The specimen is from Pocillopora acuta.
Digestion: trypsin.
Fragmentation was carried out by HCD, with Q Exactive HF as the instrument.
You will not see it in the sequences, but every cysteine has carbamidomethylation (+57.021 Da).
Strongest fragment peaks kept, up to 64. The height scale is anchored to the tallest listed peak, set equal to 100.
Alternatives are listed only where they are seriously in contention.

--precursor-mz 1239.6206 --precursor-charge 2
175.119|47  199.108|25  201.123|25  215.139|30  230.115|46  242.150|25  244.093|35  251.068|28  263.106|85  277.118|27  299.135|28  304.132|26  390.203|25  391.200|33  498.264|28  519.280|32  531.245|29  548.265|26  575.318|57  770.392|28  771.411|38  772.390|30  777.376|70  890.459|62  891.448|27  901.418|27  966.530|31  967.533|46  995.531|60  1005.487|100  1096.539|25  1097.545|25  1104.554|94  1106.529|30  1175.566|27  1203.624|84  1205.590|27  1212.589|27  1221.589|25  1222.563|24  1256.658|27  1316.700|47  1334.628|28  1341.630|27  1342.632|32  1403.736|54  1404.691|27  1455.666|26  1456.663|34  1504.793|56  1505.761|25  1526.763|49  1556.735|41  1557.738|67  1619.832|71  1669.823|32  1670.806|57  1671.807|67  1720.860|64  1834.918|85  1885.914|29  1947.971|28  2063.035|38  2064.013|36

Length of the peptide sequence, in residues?
It has 23 residues.

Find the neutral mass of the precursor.
2477.227 Da, from (m/z − 1.00728) × 2.

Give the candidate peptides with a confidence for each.
TQSVDLNTDTSLVVDISDALSER - 90%

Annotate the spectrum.
175.12 y1, 391.20 y3, 575.32 y5, 777.38 y7, 890.46 y8, 1005.49 y9, 1104.55 y10, 1203.62 y11, 1316.70 y12, 1403.74 y13, 1504.79 y14, 1619.83 y15, 1720.86 y16, 1834.92 y17, 1947.97 y18, 2063.04 y19, 230.12 b2, 531.25 b5, 299.14 b3-H2O, 1885.91 b18-H2O, 201.12 internal SL

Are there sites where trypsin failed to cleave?
None.